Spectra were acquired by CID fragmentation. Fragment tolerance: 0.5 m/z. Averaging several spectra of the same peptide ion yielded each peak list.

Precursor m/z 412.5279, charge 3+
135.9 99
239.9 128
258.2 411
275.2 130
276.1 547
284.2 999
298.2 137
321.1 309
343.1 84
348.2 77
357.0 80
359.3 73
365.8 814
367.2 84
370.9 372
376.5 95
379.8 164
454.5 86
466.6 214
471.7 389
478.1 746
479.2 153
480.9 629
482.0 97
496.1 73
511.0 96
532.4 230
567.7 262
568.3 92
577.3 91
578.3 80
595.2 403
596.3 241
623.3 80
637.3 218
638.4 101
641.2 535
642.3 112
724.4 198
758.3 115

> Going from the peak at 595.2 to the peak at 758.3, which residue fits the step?
Gap 163.1: tyrosine (Y), residue mass 163.1.

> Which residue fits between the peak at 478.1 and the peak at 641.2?
The separation is 163.1, consistent with tyrosine (Y) at residue mass 163.1.

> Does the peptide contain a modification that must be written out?
No, none.

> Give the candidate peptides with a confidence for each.
TAHWVYSDEK - very high

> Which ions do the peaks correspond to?
135.9 imm Y, 276.1 y2, 298.2 b5 2+, 321.1 y5 2+, 370.9 y6 2+, 379.8 b6 2+, 471.7 b8-H2O 2+, 478.1 y4, 479.2 y4 M+1, 480.9 b8 2+, 496.1 b4, 532.4 y8 2+, 567.7 y9 2+, 595.2 b5, 641.2 y5, 642.3 y5 M+1, 758.3 b6